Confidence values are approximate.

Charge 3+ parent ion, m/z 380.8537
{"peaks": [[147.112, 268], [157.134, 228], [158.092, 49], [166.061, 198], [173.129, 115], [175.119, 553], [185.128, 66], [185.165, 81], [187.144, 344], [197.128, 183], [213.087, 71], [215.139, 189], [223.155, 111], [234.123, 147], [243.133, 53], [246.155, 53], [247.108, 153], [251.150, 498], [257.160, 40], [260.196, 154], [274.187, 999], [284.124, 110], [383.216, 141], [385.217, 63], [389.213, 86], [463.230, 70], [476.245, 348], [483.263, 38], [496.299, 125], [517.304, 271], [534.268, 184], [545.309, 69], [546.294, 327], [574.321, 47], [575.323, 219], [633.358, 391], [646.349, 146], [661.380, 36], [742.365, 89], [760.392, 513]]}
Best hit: IHPDAMSDVR (prob. 99%)
Elemental formula: C47H77N15O16S; Theoretical neutral mass: 1139.5393 Da; Explained intensity: 39%; Bond coverage: 7 of 9; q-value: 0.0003; Source protein: ATP-dependent RNA helicase (ddx-10, Q9N478); Protein's organism: Caenorhabditis elegans; Neutral mass: 1139.539 Da; Order taken from the database: I1-H2, P3-D4
Peak identities:
- 274.187: y(2)
- 175.119: y(1)
- 251.150: b(2)
- 476.245: y(4)
- 534.268: b(5)
- 223.155: a(2)
- 284.124: PDA internal
- 389.213: y(3)
- 463.230: b(4)
- 158.092: y(1)-NH3
- 257.160: y(2)-NH3

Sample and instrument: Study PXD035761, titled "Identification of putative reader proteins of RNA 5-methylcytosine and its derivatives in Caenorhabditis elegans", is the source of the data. organism=Caenorhabditis elegans. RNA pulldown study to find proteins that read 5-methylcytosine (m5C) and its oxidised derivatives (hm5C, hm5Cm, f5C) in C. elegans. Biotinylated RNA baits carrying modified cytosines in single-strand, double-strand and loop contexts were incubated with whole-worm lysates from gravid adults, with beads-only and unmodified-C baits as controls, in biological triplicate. The sample: material: whole worm lysate, RNA bait pulldown; time: gravid adult; medium: NGM plates with E. coli HB101. Protease: trypsin. What were the spectra measured on? Q Exactive. Where isotope peaks gave a fragment's charge, it was converted to its singly charged m/z.